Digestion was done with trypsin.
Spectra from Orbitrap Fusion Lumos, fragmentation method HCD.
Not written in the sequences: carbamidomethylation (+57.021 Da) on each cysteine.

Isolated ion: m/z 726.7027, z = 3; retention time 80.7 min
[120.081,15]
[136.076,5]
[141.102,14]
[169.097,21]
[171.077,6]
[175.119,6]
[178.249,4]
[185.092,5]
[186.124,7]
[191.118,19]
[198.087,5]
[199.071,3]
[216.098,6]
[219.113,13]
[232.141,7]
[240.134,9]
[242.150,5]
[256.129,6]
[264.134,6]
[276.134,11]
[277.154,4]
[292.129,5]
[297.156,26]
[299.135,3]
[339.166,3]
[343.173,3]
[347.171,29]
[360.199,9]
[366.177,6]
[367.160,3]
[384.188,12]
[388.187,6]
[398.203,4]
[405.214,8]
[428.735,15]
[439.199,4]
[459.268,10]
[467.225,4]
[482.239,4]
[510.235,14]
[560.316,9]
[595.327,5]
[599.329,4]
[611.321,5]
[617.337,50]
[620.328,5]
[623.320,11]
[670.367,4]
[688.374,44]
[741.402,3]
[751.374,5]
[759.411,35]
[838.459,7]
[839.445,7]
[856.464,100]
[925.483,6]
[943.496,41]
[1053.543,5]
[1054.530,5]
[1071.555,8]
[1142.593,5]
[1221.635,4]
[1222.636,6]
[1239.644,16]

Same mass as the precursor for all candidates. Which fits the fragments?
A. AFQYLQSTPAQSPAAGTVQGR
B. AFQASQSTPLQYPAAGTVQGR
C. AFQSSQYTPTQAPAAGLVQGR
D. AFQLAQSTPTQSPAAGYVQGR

Option A, AFQYLQSTPAQSPAAGTVQGR.

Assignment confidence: 99%
Ions assigned: 120.081 is imm. F, 136.076 is imm. Y, 141.102 is internal-PA-CO, 169.097 is internal-PA, 175.119 is y1, 185.092 is internal-SP, 191.118 is a2, 198.087 is internal-QS-H2O, 216.098 is internal-QS, 219.113 is b2, 232.141 is y2, 240.134 is internal-PAA, 242.150 is internal-LQ, 256.129 is internal-SPA, 264.134 is internal-QY-CO, 276.134 is internal-FQ, 277.154 is internal-YL, 292.129 is internal-QY, 297.156 is internal-PAQ, 343.173 is y3-NH3, 347.171 is b3, 360.199 is y3, 384.188 is internal-PAQS, 398.203 is internal-TPAQ, 405.214 is internal-QYL, 428.735 is y9^2+, 439.199 is internal-FQY, 459.268 is y4, 482.239 is a4, 510.235 is b4, 560.316 is y5, 595.327 is a5, 599.329 is y6-H2O, 611.321 is y13-H2O^2+, 617.337 is y6, 620.328 is y13^2+, 623.320 is b5, 670.367 is y7-H2O, 688.374 is y7, 741.402 is y8-H2O, 751.374 is b6, 759.411 is y8, 838.459 is y9-H2O, 839.445 is y9-NH3, 856.464 is y9, 925.483 is y10-H2O, 943.496 is y10, 1053.543 is y11-H2O, 1054.530 is y11-NH3, 1071.555 is y11, 1142.593 is y12, 1221.635 is y13-H2O, 1222.636 is y13-H2O isotope, 1239.644 is y13